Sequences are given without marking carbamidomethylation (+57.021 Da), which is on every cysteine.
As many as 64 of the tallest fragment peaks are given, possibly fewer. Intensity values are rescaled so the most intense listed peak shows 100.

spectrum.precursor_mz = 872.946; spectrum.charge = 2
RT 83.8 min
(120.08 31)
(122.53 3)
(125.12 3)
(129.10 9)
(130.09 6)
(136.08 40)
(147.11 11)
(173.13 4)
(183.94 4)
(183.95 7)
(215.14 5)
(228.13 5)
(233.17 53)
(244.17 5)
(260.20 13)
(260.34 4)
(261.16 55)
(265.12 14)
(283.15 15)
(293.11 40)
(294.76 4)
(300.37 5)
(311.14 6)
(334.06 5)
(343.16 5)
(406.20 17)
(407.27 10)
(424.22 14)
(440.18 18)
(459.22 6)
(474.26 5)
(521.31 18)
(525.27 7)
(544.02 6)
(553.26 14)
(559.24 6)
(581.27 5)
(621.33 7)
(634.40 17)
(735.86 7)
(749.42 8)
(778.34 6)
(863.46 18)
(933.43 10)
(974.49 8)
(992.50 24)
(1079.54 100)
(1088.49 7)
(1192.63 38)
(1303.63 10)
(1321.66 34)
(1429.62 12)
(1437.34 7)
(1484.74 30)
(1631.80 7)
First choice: LFYELSENDLNFIK, 0.99
Modifications: none
Elemental formula: C82H121N17O25
Theoretical neutral mass: 1743.8720 Da
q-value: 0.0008
Observed mass: 1743.877 Da
Cleavage: one end was not made by the enzyme
Residues the ladder does not order: none
Explained peaks:
(120.08 31) [imm(F)]
(122.53 3) [?]
(125.12 3) [?]
(129.10 9) [y1-H2O]
(130.09 6) [y1-NH3]
(136.08 40) [imm(Y)]
(147.11 11) [y1]
(173.13 4) [?]
(183.94 4) [?]
(183.95 7) [?]
(215.14 5) [?]
(228.13 5) [int LN]
(233.17 53) [a2]
(244.17 5) [?]
(260.20 13) [y2]
(260.34 4) [?]
(261.16 55) [b2]
(265.12 14) [int YE-CO]
(283.15 15) [int FY-CO]
(293.11 40) [int YE]
(294.76 4) [?]
(300.37 5) [?]
(311.14 6) [int FY]
(334.06 5) [?]
(343.16 5) [int NDL]
(406.20 17) [int YEL]
(407.27 10) [y3]
(424.22 14) [b3]
(440.18 18) [int FYE]
(459.22 6) [?]
(474.26 5) [?]
(521.31 18) [y4]
(525.27 7) [a4]
(544.02 6) [?]
(553.26 14) [b4]
(559.24 6) [?]
(581.27 5) [?]
(621.33 7) [?]
(634.40 17) [y5]
(735.86 7) [?]
(749.42 8) [y6]
(778.34 6) [?]
(863.46 18) [y7]
(933.43 10) [?]
(974.49 8) [y8-H2O]
(992.50 24) [y8]
(1079.54 100) [y9]
(1088.49 7) [?]
(1192.63 38) [y10]
(1303.63 10) [?]
(1321.66 34) [y11]
(1429.62 12) [?]
(1437.34 7) [?]
(1484.74 30) [y12]
(1631.80 7) [y13]

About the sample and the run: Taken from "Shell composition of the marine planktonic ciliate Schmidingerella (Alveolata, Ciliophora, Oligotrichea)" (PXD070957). Experimental condition: organism: Schmidingerella; strain: SPMC 176; material: shells; medium: artificial seawater with f/2 medium, fed Heterocapsa triquetra and Isochrysis galbana; extract: proteinase K then trypsin digest. Protease: trypsin. MS instrument: Q Exactive | fragmentation: HCD.